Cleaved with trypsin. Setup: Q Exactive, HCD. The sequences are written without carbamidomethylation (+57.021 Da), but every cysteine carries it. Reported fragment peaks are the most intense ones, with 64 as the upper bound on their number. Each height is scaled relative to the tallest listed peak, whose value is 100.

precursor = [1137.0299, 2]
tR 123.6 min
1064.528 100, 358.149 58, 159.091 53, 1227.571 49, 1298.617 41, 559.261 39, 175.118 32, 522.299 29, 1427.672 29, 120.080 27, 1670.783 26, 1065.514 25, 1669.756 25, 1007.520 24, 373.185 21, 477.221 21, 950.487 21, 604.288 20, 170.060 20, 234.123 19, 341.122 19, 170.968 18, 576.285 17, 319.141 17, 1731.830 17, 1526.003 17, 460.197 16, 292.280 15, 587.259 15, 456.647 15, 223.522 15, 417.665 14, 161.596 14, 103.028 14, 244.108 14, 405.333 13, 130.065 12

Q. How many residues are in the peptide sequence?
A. 20 amino acid residues.

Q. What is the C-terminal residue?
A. Arginine [R].

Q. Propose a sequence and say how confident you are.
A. WGNFVNQEAYGGPTTESFLR (high)

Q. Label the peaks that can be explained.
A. 175.118 (y1) | 522.299 (y4) | 950.487 (y8) | 1064.528 (y10) | 1298.617 (y12) | 1427.672 (y13) | 1669.756 (y15) | 244.108 (b2) | 358.149 (b3) | 604.288 (b5) | 341.122 (b3-NH3) | 587.259 (b5-NH3) | 576.285 (a5) | 120.080 (Imm-F) | 159.091 (Imm-W)